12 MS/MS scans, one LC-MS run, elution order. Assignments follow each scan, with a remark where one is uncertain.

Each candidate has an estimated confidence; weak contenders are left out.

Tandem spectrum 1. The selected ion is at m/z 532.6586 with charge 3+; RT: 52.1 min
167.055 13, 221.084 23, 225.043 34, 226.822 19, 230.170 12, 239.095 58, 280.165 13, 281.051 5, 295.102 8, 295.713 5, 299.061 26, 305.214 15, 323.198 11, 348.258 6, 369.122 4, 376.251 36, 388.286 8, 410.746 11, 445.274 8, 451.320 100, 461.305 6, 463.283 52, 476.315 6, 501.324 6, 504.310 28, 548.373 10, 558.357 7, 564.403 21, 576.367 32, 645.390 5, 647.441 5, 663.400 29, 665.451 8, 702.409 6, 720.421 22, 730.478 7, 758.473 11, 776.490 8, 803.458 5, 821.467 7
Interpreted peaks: none
Potential peptides: not identified

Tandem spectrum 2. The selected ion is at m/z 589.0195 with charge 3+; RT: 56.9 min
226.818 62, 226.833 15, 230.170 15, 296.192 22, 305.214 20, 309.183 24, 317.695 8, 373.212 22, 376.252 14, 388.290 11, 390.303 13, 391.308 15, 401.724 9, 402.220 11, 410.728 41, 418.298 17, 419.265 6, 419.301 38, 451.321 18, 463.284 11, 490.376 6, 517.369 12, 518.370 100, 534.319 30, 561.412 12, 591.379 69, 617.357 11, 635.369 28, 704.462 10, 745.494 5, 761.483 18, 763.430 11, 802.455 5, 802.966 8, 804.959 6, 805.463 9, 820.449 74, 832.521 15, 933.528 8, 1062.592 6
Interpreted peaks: 451.321 y1 +K(+304.21) | 591.379 y3 +GT(-18.01) | 296.192 y3(2+) | 704.462 y4 +I | 761.483 y5 +G | 832.521 y6 +A | 463.284 b2 +(+304.21)-GT | 534.319 b3 +A | 635.369 b4 +T | 763.430 b5 +Q | 820.449 b6 +G | 933.528 b7 +I | 617.357 b4-H2O | 305.214 tag ion
Potential peptides:
- (+304.21)-GTATQGIAGIGT(-18.01)K(+304.21) [90%]
Precursor mass error: -1.4 ppm

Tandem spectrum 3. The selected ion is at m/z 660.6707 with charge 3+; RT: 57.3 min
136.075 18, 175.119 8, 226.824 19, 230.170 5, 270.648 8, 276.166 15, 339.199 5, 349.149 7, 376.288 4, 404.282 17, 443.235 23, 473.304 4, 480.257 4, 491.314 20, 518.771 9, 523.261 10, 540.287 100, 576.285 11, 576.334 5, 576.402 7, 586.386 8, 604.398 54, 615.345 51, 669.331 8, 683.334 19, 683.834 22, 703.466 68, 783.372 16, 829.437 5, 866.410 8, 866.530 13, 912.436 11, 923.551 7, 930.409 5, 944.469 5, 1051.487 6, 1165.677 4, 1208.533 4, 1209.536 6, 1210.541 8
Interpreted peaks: 175.119 y1 +R | 276.166 y2 +T | 615.345 y5 +PIE | 829.437 y7 +VD | 944.469 y8 +D | 339.199 b3(2+) +(+304.21)-SER | 518.771 b6(2+) +FPN(+0.98) | 576.285 b7(2+) +D | 683.334 b9(2+) +VD | 683.834 b9(2+) iso1
Potential peptides:
- (+304.21)-SERFPN(+0.98)DVDPIETR [80%]

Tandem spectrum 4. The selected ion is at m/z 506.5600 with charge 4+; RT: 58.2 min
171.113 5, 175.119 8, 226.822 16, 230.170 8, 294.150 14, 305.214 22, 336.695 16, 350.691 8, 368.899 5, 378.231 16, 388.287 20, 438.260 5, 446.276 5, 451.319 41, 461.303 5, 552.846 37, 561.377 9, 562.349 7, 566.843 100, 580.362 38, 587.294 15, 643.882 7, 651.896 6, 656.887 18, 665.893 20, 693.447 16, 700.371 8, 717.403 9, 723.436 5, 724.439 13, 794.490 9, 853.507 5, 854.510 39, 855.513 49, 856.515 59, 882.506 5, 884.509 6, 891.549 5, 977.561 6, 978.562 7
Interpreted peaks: 451.319 y1 +K(+304.21) | 580.362 y2 +E | 693.447 y3 +L | 794.490 y4 +T | 891.549 y5 +P | 446.276 y5(2+) | 587.294 b5 | 294.150 b5(2+) | 700.371 b6 +L | 350.691 b6(2+) | 566.843 b7(2+) +K(+304.21) | 378.231 b7(3+) | 665.893 b9(2+) +PT | 562.349 y2-H2O | 656.887 b9-H2O(2+) | 305.214 tag ion
Potential peptides:
- PGRFELK(+304.21)PTLEK(+304.21) [99%]
Precursor mass error: -0.7 ppm

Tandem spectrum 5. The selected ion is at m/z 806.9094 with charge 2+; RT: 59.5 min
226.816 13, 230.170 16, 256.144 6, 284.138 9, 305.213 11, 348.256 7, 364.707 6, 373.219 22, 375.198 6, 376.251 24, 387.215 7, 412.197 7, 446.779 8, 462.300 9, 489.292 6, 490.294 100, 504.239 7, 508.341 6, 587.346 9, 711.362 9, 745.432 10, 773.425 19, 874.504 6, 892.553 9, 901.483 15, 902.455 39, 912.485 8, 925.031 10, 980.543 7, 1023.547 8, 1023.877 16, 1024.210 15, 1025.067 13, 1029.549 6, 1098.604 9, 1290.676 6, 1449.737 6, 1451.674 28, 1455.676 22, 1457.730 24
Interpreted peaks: 375.198 y3 +AER | 504.239 y4 +E | 902.455 y8 | 711.362 b4 | 980.543 b7 +GLV | 305.213 tag ion
Potential peptides:
- (+304.21)-GYAN(+0.98)GLVEEAER [70%]

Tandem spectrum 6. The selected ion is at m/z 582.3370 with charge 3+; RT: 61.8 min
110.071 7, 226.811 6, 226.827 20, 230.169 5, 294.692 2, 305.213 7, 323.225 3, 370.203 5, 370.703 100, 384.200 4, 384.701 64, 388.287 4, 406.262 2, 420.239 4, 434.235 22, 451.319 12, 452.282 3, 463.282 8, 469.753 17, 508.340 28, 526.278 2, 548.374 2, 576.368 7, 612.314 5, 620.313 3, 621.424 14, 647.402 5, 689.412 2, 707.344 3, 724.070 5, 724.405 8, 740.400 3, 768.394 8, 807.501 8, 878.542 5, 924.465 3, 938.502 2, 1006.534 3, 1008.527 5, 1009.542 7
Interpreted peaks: 451.319 y1 +K(+304.21) | 508.340 y2 +G | 621.424 y3 +L | 807.501 y4 +W | 878.542 y5 +A | 768.394 b5 | 384.701 b5(2+) | 434.235 b6(2+) +V | 938.502 b7 +A | 469.753 b7(2+) | 740.400 a5 | 110.071 imm H | 305.213 tag ion
Potential peptides:
- (+304.21)-ATD(-18.01)GHVAWLGK(+304.21) [50%]
- (+304.21)-AT(-18.01)DGHVAWLGK(+304.21) [35%]

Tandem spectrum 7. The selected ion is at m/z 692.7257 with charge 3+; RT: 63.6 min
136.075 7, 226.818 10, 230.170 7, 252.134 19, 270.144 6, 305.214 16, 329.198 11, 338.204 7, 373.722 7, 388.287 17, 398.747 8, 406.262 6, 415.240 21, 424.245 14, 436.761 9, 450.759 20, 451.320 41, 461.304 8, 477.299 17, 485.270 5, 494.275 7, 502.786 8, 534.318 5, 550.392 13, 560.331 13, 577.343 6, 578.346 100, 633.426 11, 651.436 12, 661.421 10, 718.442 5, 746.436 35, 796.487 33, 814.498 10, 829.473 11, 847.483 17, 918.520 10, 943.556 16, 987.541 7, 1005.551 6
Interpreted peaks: 451.320 y1 +K(+304.21) | 550.392 y2 +V | 633.426 y3 +T(-18.01) | 796.487 y4 +Y | 398.747 y4(2+) | 943.556 y5 +F | 406.262 b1 +(+304.21)-T | 477.299 b2 +A | 578.346 b3 +T | 746.436 b5 +PA | 847.483 b6 +T | 918.520 b7 +A | 1005.551 b8 +S | 560.331 b3-H2O | 829.473 b6-H2O | 987.541 b8-H2O | 718.442 a5 | 252.134 ATP-H2O internal | 270.144 ATP internal | 136.075 imm Y | 305.214 tag ion
Potential peptides:
- (+304.21)-TATPATASQFYT(-18.01)VK(+304.21) [75%]
- (+304.21)-TATPATAS(-18.01)QFYTVK(+304.21) [10%]

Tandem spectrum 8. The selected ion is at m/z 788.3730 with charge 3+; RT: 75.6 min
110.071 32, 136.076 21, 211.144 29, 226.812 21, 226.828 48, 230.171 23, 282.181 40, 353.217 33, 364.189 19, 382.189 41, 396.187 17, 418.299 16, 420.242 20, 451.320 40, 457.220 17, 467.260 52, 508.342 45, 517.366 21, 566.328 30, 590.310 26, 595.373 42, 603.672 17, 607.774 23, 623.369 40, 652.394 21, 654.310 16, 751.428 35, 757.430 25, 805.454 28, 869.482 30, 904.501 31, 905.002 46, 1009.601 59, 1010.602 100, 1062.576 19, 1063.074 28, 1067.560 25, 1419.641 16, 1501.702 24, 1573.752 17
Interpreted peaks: 757.430 y6 | 904.501 y7 +F | 1067.560 y8 +Y | 1501.702 y11 +DW(+31.99)T | 420.242 b1 +(+304.21)-D | 654.310 b3 +M(+15.99)S | 396.187 b4(2+) +H | 590.310 b3-CH4SO | 110.071 imm H | 136.076 imm Y
Potential peptides:
- (+304.21)-DM(+15.99)SHADW(+31.99)TYFNQLLNR [40%]

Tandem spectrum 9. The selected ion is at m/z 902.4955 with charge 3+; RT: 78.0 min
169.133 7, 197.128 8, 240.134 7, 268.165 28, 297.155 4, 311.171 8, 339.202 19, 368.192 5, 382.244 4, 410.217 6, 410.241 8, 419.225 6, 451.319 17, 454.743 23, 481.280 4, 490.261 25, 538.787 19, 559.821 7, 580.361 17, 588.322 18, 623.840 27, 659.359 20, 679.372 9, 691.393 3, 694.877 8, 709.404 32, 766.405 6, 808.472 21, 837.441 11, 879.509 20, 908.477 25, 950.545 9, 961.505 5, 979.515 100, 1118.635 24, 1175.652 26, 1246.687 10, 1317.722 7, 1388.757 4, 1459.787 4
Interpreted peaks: 451.319 y1 +K(+304.21) | 580.361 y2 +E | 709.404 y3 +E | 808.472 y4 +V | 879.509 y5 +A | 950.545 y6 +A | 1118.635 y8 +PA | 559.821 y8(2+) | 679.372 b3 +(+304.21)-W(+31.99)GV | 766.405 b4 +S | 837.441 b5 +A | 908.477 b6 +A | 979.515 b7 +A | 1388.757 b12 | 1459.787 b13 +A | 691.393 y3-H2O | 961.505 b7-H2O | 169.133 PV-CO internal | 197.128 PV internal | 240.134 AAP internal | 268.165 APV internal | 297.155 AAGP internal | 311.171 AAAP internal | 339.202 AAPV internal | 410.241 PVAAA internal
Potential peptides:
- (+304.21)-W(+31.99)GVSAAAPVAAAAAGPAAAVEEK(+304.21) [85%]
Precursor mass error: -1.3 ppm

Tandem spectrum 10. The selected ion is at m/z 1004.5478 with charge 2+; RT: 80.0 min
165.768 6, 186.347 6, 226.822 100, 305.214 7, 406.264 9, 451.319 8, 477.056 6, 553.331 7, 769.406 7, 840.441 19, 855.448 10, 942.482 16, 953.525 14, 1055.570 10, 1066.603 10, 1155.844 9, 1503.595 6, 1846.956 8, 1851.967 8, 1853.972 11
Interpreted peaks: 451.319 y1 +K(+304.21) | 855.448 y4 +GEW(+31.99) | 942.482 y5 +S | 1055.570 y6 +I | 406.264 b1 +(+304.21)-T | 553.331 b2 +F | 769.406 b4 +SE | 840.441 b5 +A | 953.525 b6 +I | 1066.603 b7 +I | 305.214 tag ion
Potential peptides:
- (+304.21)-TFSEAIISGEW(+31.99)K(+304.21) [85%]
Precursor mass error: +0.0 ppm

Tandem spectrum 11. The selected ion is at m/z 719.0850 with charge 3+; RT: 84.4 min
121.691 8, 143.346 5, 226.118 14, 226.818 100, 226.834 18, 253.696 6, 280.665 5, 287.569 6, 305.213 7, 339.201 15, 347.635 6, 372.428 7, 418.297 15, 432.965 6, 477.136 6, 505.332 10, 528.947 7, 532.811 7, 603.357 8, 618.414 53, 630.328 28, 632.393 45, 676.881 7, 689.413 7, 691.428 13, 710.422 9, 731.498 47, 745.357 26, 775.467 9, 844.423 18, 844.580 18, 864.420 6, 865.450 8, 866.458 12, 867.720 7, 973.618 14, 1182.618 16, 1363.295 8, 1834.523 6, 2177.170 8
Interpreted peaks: 630.328 y6 | 745.357 y7 +N(+0.98) | 844.423 y8 +V | 1182.618 y12 | 505.332 b2 +(+304.21)-TV | 618.414 b3 +L | 731.498 b4 +I | 844.580 b5 +L | 973.618 b6 +E | 226.118 PGA internal | 339.201 PGAL internal | 305.213 tag ion
Potential peptides:
- (+304.21)-TVLILEPGALVN(+0.98)NVANGR [85%]
Precursor mass error: -0.1 ppm

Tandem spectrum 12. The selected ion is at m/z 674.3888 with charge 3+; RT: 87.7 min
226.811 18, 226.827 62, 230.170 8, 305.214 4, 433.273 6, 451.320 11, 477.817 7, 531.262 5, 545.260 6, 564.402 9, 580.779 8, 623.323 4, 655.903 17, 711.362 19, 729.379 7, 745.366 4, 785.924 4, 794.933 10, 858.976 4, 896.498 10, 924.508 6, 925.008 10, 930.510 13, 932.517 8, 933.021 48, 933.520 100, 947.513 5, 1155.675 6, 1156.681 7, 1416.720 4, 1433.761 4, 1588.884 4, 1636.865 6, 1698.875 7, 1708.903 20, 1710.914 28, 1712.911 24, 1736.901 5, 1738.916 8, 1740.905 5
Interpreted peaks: 451.320 y1 +K(+304.21) | 564.402 y2 +L | 655.903 y9(2+) | 1588.884 y11 +YD | 433.273 b1 +(+304.21)-Q | 711.362 b3 +YD | 305.214 tag ion
Potential peptides:
- (+304.21)-QYDINEAIALLK(+304.21) + a sodium ion in place of a proton (+21.982 Da) (site open) [40%]

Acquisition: Digestion of the proteins employed trypsin. Spectra were acquired on Orbitrap Fusion Lumos.